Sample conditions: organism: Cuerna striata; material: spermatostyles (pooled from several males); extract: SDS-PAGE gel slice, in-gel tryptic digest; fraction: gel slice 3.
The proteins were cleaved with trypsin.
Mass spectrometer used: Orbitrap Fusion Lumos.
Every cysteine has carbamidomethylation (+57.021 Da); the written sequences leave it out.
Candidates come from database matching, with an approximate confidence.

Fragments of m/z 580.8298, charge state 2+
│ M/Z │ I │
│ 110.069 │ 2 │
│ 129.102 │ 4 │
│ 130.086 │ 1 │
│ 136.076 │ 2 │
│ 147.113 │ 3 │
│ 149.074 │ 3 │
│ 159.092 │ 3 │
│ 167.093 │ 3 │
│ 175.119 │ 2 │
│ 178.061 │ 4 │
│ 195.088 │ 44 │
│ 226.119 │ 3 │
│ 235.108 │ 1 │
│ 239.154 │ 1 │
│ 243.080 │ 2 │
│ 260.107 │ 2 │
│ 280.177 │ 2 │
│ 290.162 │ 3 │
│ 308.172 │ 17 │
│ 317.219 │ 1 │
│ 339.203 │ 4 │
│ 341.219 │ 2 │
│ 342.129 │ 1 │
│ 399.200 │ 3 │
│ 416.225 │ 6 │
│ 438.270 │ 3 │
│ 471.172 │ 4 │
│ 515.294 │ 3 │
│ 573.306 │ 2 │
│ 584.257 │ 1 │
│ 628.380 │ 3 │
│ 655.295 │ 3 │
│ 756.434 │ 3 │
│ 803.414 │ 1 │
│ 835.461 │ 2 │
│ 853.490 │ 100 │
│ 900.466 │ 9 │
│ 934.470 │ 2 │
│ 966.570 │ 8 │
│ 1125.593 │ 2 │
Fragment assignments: 175.119 (y1), 416.225 (y4), 515.294 (y5), 628.380 (y6), 756.434 (y7), 853.490 (y8), 966.570 (y9), 195.088 (b2), 308.172 (b3), 399.200 (y4-NH3), 290.162 (b3-H2O), 167.093 (a2), 280.177 (a3), 226.119 (internal PQ), 339.203 (internal IPQ), 341.219 (internal QLV), 438.270 (internal PQLV), 110.069 (imm(H))
Best match: GHIPQLVPSGR - high, 99%
Modifications: none | Elemental formula: C51H85N17O14 | Precursor mass error: -1.0 ppm | Share of listed intensity explained: 79% | Bond coverage: 7 of 10 | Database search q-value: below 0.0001 | From protein: Serpin domain-containing protein (g.38630, A0A1B6G556) | Location: 199-209